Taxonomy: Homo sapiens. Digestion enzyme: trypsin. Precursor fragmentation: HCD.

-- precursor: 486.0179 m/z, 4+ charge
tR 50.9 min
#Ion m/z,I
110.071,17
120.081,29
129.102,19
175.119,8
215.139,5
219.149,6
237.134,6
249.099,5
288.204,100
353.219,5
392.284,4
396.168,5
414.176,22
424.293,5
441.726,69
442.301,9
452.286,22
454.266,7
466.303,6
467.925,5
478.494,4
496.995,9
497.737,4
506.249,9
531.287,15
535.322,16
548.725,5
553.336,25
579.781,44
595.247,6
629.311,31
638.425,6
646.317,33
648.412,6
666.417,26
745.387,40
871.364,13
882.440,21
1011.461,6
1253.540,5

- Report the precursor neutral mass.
  1940.042 Da. Working: subtract the proton mass 1.00728 from the m/z, then multiply by 4.

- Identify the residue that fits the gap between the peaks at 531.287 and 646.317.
  Taking the difference yields 115.030, in agreement with aspartate (D), residue mass 115.027.

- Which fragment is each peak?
  175.119: y1+, 288.204: y2+, 531.287: y4+, 646.317: y5+, 745.387: y6+, 882.440: y7+, 441.726: y7++, 506.249: y8++, 579.781: y9++, 629.311: y10++, 497.737: y8-NH3++, 353.219: b3-H2O+, 452.286: b4-H2O+, 553.336: b5-H2O+, 666.417: b6-H2O+, 215.139: a2+, 237.134: HV internal, 396.168: FEH-H2O internal, 414.176: FEH internal, 442.301: IKVT internal, 110.071: H immonium, 120.081: F immonium

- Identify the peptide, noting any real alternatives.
  EIKVTLVFEHVDQDLR 0.99

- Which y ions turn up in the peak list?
  y1, y2, y4, y5, y6, y7, y8, y9 and y10.

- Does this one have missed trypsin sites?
  1 left uncut: after K3.

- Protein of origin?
  Cyclin-dependent kinase 4 (CDK4, P11802), residues 86 to 101.

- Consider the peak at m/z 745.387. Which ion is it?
  m/z 745.387, ion y6+, the last 6 residues (VDQDLR), charge 1+.